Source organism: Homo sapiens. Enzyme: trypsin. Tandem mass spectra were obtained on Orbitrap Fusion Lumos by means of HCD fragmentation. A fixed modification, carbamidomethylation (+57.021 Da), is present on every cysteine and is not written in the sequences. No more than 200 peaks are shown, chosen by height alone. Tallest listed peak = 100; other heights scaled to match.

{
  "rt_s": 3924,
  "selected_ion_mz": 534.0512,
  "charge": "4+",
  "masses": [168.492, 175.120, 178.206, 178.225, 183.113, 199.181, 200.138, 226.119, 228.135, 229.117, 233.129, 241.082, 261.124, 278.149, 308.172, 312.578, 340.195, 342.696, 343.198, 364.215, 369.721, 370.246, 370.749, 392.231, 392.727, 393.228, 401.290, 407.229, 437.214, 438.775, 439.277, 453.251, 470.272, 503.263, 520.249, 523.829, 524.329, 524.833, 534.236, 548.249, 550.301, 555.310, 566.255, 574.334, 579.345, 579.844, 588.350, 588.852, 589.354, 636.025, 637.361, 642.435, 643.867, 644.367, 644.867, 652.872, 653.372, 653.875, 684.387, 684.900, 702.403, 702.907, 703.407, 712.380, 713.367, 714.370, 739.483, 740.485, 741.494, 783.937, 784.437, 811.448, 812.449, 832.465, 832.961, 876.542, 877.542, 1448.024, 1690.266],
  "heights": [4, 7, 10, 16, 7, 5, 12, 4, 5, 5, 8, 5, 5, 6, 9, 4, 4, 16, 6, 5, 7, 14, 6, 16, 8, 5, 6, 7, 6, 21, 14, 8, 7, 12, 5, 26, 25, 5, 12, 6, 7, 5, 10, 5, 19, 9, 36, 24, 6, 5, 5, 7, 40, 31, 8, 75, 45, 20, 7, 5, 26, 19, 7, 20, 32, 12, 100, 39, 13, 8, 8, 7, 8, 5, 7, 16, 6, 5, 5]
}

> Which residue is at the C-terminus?
Arginine, written R.

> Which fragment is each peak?
175.120 [y1]; 200.138 [a2]; 226.119 [internal PQ]; 228.135 [b2]; 229.117 [internal VE]; 233.129 [internal PY-CO]; 261.124 [internal PY]; 308.172 [internal GLH]; 370.246 [y6^2+]; 370.749 [y6^2+ M+1]; 401.290 [y3]; 437.214 [internal EGLH]; 438.775 [y7^2+]; 439.277 [y7^2+ M+1]; 453.251 [b3-NH3]; 470.272 [b3]; 503.263 [internal K[GG]PY]; 523.829 [y9^2+]; 524.329 [y9^2+ M+1]; 524.833 [y9^2+ M+2]; 550.301 [b4-NH3]; 555.310 [y14^3+]; 579.345 [y10-H2O^2+]; 579.844 [y10-H2O^2+ M+1]; 588.350 [y10^2+]; 588.852 [y10^2+ M+1]; 589.354 [y10^2+ M+2]; 636.025 [y15^3+]; 642.435 [y5]; 643.867 [y11-H2O^2+]; 644.367 [y11-H2O^2+ M+1]; 644.867 [y11-H2O^2+ M+2]; 652.872 [y11^2+]; 653.372 [y11^2+ M+1]; 653.875 [y11^2+ M+2]; 702.403 [y12^2+]; 702.907 [y12^2+ M+1]; 703.407 [y12^2+ M+2]; 712.380 [b5-H2O]; 713.367 [b5-NH3]; 714.370 [b5-NH3 M+1]; 739.483 [y6]; 740.485 [y6 M+1]; 741.494 [y6 M+2]; 783.937 [y13^2+]; 784.437 [y13^2+ M+1]; 811.448 [b6-H2O]; 832.465 [y14^2+]; 832.961 [y14^2+ M+1]; 876.542 [y7]; 877.542 [y7 M+1]

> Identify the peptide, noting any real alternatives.
QVK[GG]PYVEEGLHPQIIIR - almost certain

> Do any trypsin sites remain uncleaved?
There are none.

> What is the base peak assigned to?
The identity of the m/z 739.483 peak is y6: the last 6 residues (PQIIIR), charge 1+.

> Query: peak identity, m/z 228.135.
Ion: b2. m/z: 228.135. Corresponds to the first 2 residues (QV), charge 1+.